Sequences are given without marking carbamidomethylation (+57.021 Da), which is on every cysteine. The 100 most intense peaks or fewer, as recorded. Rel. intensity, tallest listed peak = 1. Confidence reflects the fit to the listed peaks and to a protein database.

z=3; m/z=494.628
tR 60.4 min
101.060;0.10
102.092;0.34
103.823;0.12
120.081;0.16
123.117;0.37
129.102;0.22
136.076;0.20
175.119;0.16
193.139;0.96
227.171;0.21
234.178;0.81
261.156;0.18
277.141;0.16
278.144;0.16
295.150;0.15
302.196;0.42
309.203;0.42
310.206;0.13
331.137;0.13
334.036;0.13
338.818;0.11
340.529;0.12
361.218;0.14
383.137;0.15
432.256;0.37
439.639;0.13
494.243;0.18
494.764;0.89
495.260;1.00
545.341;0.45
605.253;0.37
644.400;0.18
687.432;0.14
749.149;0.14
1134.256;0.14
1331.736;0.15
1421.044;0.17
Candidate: LAQVSPELVLASVR (90%)
Molecular formula: C66H116N18O20
Intensity explained: 11%
Bond coverage: 4 of 13
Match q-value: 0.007
From protein: Exportin-T (Xpot, Q9CRT8)
Location: 416-429
Species: Mus musculus
Fragment ions: 175.12 y1, 361.22 y3, 432.26 y4, 545.34 y5

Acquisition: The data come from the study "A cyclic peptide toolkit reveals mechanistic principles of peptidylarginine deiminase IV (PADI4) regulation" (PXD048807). Organism: Mus musculus. The sample: strain: E14 mouse embryonic stem cells; material: cell lysate; genotype: stable expression of human PADI4; extract: cyclic peptide pull-down. Proteolysis was carried out with trypsin. Setup: Q Exactive, HCD.